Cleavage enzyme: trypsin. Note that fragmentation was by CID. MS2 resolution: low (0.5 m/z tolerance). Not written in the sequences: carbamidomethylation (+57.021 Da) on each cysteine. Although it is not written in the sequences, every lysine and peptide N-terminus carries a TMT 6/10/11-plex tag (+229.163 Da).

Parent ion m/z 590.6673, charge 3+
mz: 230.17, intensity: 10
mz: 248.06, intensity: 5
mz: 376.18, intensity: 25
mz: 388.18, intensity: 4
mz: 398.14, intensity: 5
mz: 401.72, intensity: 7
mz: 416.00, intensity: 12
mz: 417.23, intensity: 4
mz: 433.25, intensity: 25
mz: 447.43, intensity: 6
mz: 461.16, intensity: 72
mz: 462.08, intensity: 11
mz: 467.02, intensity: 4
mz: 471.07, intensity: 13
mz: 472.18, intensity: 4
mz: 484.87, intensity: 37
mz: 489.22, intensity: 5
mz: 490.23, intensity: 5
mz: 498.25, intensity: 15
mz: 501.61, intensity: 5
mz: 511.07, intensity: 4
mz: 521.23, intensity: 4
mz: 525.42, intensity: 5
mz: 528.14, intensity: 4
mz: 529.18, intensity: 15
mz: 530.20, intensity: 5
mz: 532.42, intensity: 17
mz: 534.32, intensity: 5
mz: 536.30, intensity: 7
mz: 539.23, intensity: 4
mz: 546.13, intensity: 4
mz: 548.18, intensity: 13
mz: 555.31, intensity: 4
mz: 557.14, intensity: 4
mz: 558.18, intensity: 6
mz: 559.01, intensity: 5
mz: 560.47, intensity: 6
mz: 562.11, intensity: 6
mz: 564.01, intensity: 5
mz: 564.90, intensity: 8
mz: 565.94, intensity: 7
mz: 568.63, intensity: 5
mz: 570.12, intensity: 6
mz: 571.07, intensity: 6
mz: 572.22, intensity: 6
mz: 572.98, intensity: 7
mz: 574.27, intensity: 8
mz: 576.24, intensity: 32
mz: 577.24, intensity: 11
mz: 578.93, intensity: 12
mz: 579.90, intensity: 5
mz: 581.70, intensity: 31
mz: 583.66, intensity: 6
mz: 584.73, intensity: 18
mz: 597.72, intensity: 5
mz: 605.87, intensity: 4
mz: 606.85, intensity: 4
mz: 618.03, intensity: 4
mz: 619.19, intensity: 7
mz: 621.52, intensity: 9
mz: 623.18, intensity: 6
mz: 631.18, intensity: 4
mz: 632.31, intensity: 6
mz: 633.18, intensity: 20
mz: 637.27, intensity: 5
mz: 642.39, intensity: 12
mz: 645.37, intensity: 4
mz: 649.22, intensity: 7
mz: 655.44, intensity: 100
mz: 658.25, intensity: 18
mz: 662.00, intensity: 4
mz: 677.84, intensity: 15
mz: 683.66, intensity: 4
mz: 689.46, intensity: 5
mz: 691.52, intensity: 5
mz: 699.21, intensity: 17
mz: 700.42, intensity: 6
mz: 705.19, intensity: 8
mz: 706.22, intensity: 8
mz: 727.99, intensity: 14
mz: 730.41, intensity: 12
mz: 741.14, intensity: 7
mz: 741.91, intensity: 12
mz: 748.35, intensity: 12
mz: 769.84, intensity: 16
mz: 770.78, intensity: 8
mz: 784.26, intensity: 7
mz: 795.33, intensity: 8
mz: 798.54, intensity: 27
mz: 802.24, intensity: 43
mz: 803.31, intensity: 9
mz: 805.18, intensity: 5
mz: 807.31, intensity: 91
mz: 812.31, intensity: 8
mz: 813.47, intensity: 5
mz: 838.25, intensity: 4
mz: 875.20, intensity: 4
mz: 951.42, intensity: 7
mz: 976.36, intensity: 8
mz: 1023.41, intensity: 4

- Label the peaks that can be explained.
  [(388.18, "a(1)"), (416.00, "b(1)"), (461.16, "y(5)"), (462.08, "y(5) M+1"), (484.87, "b(6)(2+)"), (529.18, "b(2)"), (530.20, "b(2) M+1"), (576.24, "y(6)"), (577.24, "y(6) M+1"), (584.73, "precursor-18(3+)"), (621.52, "y(12)(2+)"), (642.39, "b(3)"), (655.44, "b(9)(2+)"), (677.84, "y(13)(2+)"), (699.21, "b(4)"), (705.19, "y(7)"), (741.91, "b(11)(2+)"), (769.84, "b(12)(2+)"), (798.54, "b(13)(2+)"), (802.24, "y(8)"), (803.31, "y(8) M+1"), (812.31, "b(5)"), (813.47, "b(5) M+1")]

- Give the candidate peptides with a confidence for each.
  WLLGLRPEDTAGGR (prob. 99%)

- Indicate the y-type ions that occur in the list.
  y5, y6, y7, y8, y12 and y13.

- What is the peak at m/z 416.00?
  That's b(1) at m/z 416.00, in other words the first residue (W), charge 1+.

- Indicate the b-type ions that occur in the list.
  b1, b2, b3, b4, b5, b6, b9, b11, b12 and b13.

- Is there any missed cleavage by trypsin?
  None were missed.